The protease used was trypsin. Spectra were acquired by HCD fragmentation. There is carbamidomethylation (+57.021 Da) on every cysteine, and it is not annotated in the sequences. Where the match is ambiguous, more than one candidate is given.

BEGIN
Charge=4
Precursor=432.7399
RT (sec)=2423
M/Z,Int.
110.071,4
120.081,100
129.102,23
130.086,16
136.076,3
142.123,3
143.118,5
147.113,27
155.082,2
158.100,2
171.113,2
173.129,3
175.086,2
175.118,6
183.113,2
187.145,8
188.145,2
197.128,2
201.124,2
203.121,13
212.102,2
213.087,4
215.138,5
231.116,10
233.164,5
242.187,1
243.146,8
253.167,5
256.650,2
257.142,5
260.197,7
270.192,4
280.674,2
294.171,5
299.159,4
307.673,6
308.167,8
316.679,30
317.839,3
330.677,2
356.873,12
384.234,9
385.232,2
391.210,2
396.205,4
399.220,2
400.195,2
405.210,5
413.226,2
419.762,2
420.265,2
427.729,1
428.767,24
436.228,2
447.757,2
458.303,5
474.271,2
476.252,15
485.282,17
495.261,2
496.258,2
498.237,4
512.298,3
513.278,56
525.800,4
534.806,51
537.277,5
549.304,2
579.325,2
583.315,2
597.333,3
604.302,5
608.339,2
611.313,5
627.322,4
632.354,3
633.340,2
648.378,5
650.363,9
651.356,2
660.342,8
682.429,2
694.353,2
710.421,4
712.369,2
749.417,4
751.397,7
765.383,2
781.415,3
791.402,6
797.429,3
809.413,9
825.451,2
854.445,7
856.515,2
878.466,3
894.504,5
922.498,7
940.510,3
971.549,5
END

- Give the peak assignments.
  - 120.081: imm F
- 129.102: y1-H2O
- 130.086: y1-NH3
- 147.113: y1
- 187.145: internal TL-CO
- 197.128: internal TL-H2O
- 213.087: internal PD
- 215.138: internal TL
- 242.187: y2-H2O
- 253.167: b2-NH3
- 257.142: b4^2
- 260.197: y2
- 270.192: b2
- 330.677: b5^2
- 356.873: y9^3
- 384.234: b3
- 400.195: internal RNE
- 419.762: y7-H2O^2
- 420.265: y7-H2O^2 13C
- 428.767: y7^2
- 458.303: y4
- 485.282: a4
- 495.261: b4-H2O
- 513.278: b4
- 525.800: y9-H2O^2
- 534.806: y9^2
- 608.339: y10^2
- 611.313: internal PDERI
- 627.322: b10-NH3^2
- 632.354: a5
- 660.342: b5
- 856.515: y7
- 971.549: y8

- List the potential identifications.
  LRNEFPDERIPTLK
Estimated confidence: 99%

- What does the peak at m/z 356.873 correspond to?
  mz=356.873; ion=y9^3; description=the last 9 residues (PDERIPTLK), charge 3+

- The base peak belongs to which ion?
  At m/z 120.081: imm F, corresponding to the immonium ion of phenylalanine.

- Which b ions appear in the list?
  b2, b3, b4 and b5.

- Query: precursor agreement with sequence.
  -3.5 ppm, based on a calculated m/z of 432.7414.